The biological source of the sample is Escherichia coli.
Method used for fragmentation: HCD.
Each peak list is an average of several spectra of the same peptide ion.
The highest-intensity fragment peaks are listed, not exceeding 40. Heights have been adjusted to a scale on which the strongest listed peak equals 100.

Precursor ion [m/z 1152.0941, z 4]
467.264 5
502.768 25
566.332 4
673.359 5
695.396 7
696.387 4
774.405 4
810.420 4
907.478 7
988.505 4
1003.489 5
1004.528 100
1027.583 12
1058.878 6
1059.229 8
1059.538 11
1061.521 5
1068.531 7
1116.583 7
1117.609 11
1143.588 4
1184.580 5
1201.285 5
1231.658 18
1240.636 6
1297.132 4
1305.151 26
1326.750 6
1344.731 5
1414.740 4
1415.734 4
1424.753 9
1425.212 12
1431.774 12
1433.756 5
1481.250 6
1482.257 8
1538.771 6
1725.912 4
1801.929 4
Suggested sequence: TDRPVTFGELKTYEEQLQSSGLEPAAINVSLNLPPDLYLMR [90%]
Mods: none; Formula: C205H326N52O66S; Species: Escherichia coli
Annotation: y5 = 695.396, y6 = 810.420, y7 = 907.478, y8 = 1004.528, y8++ = 502.768, y9 = 1117.609, y10 = 1231.658, y11 = 1344.731, y12 = 1431.774, y32++ = 1801.929, b9 = 1003.489, b10 = 1116.583, b12++ = 673.359, b18++ = 1068.531, b22++ = 1240.636, b23++ = 1305.151, b27++ = 1481.250, b29+++ = 1058.878, b33+++ = 1201.285, y11-H2O = 1326.750, y12-NH3 = 1414.740, b18-H2O++ = 1059.538, internal PAAIN = 467.264, internal PAAINV = 566.332, y5 M+1 = 696.387, b29+++ M+1 = 1059.229, y12-NH3 M+1 = 1415.734